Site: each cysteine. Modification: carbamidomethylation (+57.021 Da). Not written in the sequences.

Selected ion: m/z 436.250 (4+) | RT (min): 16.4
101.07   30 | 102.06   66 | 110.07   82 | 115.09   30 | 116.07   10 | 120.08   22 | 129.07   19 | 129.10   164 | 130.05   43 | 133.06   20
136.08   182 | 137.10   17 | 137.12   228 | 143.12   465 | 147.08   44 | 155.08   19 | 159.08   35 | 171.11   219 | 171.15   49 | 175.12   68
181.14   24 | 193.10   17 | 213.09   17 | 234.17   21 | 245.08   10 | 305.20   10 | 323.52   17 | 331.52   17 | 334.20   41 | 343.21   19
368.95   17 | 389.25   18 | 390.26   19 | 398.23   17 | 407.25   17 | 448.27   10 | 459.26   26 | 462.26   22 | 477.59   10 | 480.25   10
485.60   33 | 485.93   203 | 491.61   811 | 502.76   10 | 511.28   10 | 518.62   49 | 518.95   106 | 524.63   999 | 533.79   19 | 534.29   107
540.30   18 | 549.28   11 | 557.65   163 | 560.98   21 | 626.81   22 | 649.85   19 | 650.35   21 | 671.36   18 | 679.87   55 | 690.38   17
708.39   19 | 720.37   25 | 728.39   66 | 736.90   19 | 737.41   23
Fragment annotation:
- y1 +R, 175.12
- y7, 720.37
- y9 2+ +QR, 502.76
- y12 3+ +SKR, 459.26
- y13 2+ +P, 736.90
- y13 3+, 491.61
- y13 4+, 368.95
- y14 3+ +V, 524.63
- y15 3+ +V, 557.65
- b2 +AV, 171.11
- y12-NH3 2+, 679.87
- y13-NH3 2+, 728.39
- a2, 143.12
- RVS internal, 343.21
- imm(Q), 101.07
- y13 2+ isotope, 737.41
Top hit: AVVPSKRQRVSGNTSR
P(correct): 90%
PTMs: none; Elemental formula: C71H128N28O23; Calculated mass: 1740.9707 Da; Backbone bonds with an ion: 7 of 15; Protein: Heterogeneous nuclear ribonucleoproteins C1/C2 (HNRNPC, P07910); Neutral mass: 1740.971 Da

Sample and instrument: Origin (species): Homo sapiens. Enzymatic digestion was performed using trypsin. Peptides were fragmented with HCD.